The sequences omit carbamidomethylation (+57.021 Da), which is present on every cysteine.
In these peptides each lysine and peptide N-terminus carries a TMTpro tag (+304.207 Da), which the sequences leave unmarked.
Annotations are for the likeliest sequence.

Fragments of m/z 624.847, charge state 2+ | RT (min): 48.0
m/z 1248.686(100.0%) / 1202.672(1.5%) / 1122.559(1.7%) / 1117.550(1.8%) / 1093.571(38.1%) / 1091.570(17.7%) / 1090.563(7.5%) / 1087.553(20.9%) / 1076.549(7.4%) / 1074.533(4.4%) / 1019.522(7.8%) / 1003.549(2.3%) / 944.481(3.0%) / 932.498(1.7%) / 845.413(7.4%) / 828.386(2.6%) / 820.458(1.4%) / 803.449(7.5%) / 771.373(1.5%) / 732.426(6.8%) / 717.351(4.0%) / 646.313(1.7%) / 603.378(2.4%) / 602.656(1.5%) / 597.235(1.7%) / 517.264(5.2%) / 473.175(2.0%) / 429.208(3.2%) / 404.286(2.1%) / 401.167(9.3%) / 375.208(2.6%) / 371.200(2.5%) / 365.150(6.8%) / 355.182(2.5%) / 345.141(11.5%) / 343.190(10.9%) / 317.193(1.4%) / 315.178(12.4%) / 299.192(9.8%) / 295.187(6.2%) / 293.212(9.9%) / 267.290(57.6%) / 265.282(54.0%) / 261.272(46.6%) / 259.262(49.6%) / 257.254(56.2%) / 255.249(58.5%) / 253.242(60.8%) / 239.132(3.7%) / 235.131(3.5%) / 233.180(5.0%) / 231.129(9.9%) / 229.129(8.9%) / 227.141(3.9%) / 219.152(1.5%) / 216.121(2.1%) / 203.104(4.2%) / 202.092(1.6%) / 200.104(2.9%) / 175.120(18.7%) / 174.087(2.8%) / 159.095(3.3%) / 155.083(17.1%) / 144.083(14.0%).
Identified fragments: {"175.120": "y1", "317.193": "y3", "517.264": "y5", "646.313": "y6", "717.351": "y7", "845.413": "y8", "404.286": "b1", "603.378": "b3", "732.426": "b4", "803.449": "b5", "932.498": "b6", "1003.549": "b7", "229.129": "y2-NH3", "429.208": "y4-NH3", "828.386": "y8-NH3", "1248.686": "precursor"}
Best match: VQAEAEAAR - 0.90
Backbone bonds with an ion: 8 of 8
Protein: Plectin (LOC113834516, A0A8C2MMF7)
Location: 1666-1674
Protein's organism: Cricetulus griseus
Order not shown by the fragments: none

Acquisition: This sample is of Cricetulus griseus origin. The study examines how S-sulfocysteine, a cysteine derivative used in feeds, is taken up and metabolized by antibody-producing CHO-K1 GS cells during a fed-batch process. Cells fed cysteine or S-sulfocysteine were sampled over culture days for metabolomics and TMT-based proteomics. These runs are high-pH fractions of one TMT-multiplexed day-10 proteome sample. Sample conditions: run type: fraction series; strain: CHO-K1 GS; material: cells; extract: tryptic peptides, high pH reversed-phase fraction; fraction: fraction 1. Protease: trypsin. Analysis was carried out on timsTOF Pro.